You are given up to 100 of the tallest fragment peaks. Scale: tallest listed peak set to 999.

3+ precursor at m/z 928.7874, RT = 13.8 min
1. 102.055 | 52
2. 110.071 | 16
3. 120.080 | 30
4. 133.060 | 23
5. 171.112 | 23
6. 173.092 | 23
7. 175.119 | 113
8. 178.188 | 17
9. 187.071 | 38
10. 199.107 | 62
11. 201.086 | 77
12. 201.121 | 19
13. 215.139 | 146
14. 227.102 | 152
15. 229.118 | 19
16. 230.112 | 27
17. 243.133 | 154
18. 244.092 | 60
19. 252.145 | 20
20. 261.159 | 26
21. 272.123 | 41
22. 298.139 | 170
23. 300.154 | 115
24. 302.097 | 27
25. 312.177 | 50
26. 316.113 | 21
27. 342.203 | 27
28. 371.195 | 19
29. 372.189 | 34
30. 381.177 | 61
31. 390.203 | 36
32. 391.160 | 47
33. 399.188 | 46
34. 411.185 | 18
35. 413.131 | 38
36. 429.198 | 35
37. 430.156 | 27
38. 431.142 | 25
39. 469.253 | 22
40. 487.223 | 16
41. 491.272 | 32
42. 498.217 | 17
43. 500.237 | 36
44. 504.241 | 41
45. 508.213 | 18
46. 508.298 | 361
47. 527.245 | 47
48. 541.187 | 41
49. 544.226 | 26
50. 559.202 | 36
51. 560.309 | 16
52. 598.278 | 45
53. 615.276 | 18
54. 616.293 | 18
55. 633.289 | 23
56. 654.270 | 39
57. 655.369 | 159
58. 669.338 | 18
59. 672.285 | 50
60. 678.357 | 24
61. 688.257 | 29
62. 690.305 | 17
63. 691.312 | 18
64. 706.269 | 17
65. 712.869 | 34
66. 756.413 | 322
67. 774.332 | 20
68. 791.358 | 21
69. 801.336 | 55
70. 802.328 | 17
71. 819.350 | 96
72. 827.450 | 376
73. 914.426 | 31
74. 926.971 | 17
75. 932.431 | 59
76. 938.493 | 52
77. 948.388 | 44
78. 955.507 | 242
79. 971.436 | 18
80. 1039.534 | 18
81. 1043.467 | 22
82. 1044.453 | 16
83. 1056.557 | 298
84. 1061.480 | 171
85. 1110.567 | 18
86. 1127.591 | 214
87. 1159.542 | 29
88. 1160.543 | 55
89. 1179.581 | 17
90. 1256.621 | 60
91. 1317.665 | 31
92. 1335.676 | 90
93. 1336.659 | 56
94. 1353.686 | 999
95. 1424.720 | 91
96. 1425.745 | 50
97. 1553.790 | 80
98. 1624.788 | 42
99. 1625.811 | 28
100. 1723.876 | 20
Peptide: LEGEDQFLEVAEAPEATQATFPVHR (0.99)
PTMs: none; Theoretical neutral mass: 2783.3402 Da; Intensity explained: 88%; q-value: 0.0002; Neutral mass: 2783.340 Da; Residues whose order the peaks leave open: L1-E2, A11-E12, P22-V23
Fragment matches: 102.055 immonium E; 110.071 immonium H; 120.080 immonium F; 171.112 internal VA; 173.092 internal AT; 175.119 y1; 187.071 internal EG; 199.107 internal PE-CO; 201.086 internal AE; 201.121 internal EV-CO; 215.139 a2; 227.102 internal PE; 229.118 internal EV; 230.112 internal TQ; 243.133 b2; 244.092 internal DQ; 261.159 internal FL; 272.123 internal AEA; 298.139 internal EAP; 300.154 b3; 302.097 internal GED; 312.177 y2; 316.113 internal EGE; 342.203 internal LEV; 371.195 internal VAEA; 372.189 internal ATQA; 390.203 internal FLE; 391.160 internal DQF; 399.188 internal PEAT; 411.185 b4-H2O; 429.198 b4; 430.156 internal GEDQ; 431.142 internal EGED; 469.253 y8-H2O(2+); 491.272 y4-NH3; 504.241 internal DQFL; 508.298 y4; 527.245 internal PEATQ; 544.226 b5; 598.278 internal PEATQA; 654.270 b6-H2O; 655.369 y5; 672.285 b6; 712.869 y13(2+); 756.413 y6; 791.358 a7; 801.336 b7-H2O; 802.328 b7-NH3; 819.350 b7; 827.450 y7; 914.426 b8-H2O; 926.971 y17(2+); 932.431 b8; 938.493 y8-NH3; 955.507 y8; 1039.534 y9-NH3; 1043.467 b9-H2O; 1044.453 b9-NH3; 1056.557 y9; 1061.480 b9; 1110.567 y10-NH3; 1127.591 y10; 1160.543 b10; 1256.621 y11; 1335.676 y12-H2O; 1336.659 y12-NH3; 1353.686 y12; 1424.720 y13; 1624.788 y15; 1723.876 y16

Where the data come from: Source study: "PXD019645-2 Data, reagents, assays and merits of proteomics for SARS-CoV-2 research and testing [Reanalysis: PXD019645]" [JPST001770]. Proteolysis was carried out with trypsin. The data come from Orbitrap Fusion Lumos.